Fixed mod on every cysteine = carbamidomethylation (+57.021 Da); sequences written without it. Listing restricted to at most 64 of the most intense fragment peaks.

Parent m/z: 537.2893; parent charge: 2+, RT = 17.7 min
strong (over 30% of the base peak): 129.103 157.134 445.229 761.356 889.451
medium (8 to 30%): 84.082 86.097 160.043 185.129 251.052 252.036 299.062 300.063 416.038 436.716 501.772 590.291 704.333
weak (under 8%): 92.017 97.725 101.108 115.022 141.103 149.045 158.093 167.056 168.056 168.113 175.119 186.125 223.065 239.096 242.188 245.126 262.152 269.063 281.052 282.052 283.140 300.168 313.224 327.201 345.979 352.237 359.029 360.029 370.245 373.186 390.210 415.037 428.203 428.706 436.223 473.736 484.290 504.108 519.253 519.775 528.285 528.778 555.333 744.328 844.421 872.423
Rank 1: AIKGNAEQSR (0.99)
Precursor mass error: +1.4 ppm; Intensity explained: 64%; Bond coverage: 9 of 9; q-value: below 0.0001
Ion assignments:
  84.08 K-NH3 immonium
  86.10 L/I immonium
  101.11 K immonium
  157.13 a2
  158.09 y1-NH3
  175.12 y1
  185.13 b2
  186.13 KG internal
  242.19 IK internal
  245.13 y2-NH3
  262.15 y2
  300.17 KGN internal
  313.22 b3
  352.24 b4-H2O
  370.25 b4
  373.19 y3-NH3
  390.21 y3
  436.22 y8-H2O²⁺
  436.72 y8-NH3²⁺
  445.23 y8²⁺
  484.29 b5
  501.77 y9²⁺
  519.25 y4
  528.29 precursor-H2O²⁺
  528.78 precursor-NH3²⁺
  590.29 y5
  704.33 y6
  744.33 y7-NH3
  761.36 y7
  872.42 y8-NH3
  889.45 y8

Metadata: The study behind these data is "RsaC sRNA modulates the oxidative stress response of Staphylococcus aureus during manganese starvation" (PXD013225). Taxon: Staphylococcus aureus. Conditions of this sample: material: cytoplasmic proteins; method: label-free nanoLC-MS/MS. The protein sample was treated with trypsin for digestion.